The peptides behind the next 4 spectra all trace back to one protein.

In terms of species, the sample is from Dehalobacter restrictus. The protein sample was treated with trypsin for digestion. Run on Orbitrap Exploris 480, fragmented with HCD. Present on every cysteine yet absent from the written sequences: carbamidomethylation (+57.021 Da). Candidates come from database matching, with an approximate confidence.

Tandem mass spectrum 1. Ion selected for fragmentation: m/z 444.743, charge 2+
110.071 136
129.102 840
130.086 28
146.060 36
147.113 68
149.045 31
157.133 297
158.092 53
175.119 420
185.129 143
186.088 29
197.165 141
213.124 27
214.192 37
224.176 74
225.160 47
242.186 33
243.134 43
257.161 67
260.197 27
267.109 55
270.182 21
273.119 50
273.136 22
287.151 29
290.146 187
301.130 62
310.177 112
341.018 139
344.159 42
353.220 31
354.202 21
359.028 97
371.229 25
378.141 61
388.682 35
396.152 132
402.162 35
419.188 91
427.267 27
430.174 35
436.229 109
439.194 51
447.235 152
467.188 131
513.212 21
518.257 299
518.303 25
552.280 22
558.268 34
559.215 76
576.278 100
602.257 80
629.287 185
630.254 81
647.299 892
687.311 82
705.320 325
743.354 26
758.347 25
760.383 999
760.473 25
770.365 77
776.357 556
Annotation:
y6 760.38
y5 647.30
y1 175.12
y4 518.26
y2 290.15
y5-H2O 629.29
precursor-NH3++ 436.23
y3 419.19
b2-H2O 224.18
y1-NH3 158.09
y2-NH3 273.12
b2-NH3 225.16
internal LE 243.13
a2 214.19
y3-NH3 402.16
b2 242.19
b3-H2O 353.22
y6-NH3 743.35
b3 371.23
b3-NH3 354.20
Peptide candidates:
- KLEVEDR: 99%

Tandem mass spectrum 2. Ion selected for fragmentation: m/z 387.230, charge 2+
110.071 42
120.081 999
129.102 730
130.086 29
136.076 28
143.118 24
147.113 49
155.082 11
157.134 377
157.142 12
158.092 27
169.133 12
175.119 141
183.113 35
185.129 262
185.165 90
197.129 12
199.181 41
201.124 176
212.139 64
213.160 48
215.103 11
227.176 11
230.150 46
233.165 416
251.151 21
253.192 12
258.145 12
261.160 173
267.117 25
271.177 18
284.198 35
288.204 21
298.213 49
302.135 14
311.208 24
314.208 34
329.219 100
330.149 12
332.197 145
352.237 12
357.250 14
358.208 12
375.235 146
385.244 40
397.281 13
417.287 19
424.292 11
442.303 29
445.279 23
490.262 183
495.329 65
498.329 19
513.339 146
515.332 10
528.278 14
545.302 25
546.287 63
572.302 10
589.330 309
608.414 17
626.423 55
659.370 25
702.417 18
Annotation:
a2 157.13
y5 589.33
b2 185.13
y4 490.26
y3 375.24
y1 175.12
b3 284.20
y1-NH3 158.09
y2 288.20
y2-NH3 271.18
y6 702.42
internal VDS 302.14
y3-NH3 358.21
y5-NH3 572.30
Peptide candidates:
- ALVDSIR: 99%

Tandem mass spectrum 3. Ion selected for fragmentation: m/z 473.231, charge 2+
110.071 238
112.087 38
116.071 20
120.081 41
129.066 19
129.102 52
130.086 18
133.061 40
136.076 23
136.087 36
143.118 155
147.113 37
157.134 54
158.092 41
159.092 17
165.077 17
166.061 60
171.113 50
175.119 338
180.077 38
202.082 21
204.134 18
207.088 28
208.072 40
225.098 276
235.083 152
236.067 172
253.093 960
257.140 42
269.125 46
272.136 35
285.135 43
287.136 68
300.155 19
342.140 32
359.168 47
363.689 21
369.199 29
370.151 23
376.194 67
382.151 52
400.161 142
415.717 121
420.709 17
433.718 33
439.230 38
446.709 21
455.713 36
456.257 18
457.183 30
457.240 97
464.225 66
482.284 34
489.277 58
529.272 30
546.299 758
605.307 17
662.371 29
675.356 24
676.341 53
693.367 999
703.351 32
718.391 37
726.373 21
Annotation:
y6 693.37
b2 253.09
y5 546.30
y1 175.12
a2 225.10
Imm-H 110.07
internal GL-CO 143.12
b2-H2O 235.08
b3 400.16
y7++ 415.72
y3 376.19
precursor-H2O++ 464.23
y4 489.28
y6-NH3 676.34
b3-H2O 382.15
internal GL 171.11
y3-NH3 359.17
internal HF 285.14
internal HF-CO 257.14
y1-NH3 158.09
Imm-F 120.08
Imm-R-NH3 112.09
y2-NH3 272.14
b4 457.18
y5-NH3 529.27
y6-H2O 675.36
internal SN 202.08
Peptide candidates:
- DHFGLSNR: 99%

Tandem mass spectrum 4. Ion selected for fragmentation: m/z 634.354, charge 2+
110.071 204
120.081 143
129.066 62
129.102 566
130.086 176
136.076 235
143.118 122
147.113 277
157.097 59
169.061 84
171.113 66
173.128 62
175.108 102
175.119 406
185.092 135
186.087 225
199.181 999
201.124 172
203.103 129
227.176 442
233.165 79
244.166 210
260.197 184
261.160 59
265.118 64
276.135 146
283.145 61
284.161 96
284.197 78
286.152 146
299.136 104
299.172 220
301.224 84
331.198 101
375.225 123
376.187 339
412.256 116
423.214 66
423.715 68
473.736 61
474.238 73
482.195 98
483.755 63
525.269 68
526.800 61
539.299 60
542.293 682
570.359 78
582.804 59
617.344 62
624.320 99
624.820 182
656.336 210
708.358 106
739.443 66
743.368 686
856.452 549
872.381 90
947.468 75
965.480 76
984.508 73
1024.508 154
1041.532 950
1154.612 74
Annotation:
a2 199.18
y10 1041.53
y7 743.37
y5 542.29
y1-H2O 129.10
y8 856.45
b2 227.18
y1 147.11
internal GQ 186.09
internal LGQ 299.17
y6 656.34
y2 244.17
y1-NH3 130.09
internal LS 201.12
y10-NH3 1024.51
internal SP 185.09
internal LG-CO 143.12
b4 412.26
internal SNP 299.14
y3 331.20
b3 284.20
y11 1154.61
y9 984.51
y5-NH3 525.27
internal LG 171.11
y9-H2O++ 483.76
internal LS-CO 173.13
internal SP-CO 157.10
Peptide candidates:
- LLGQLSNPNSPK: 99%

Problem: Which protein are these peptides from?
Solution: Stage 0 sporulation protein A homolog (GQ588_07480, A0A857DJ37).

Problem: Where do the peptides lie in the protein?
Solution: ALVDSIR (110-116), LLGQLSNPNSPK (133-144), DHFGLSNR (145-152), KLEVEDR (190-196).

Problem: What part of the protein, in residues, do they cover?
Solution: The sequence coverage is 34 of 212 residues, equal to 16%.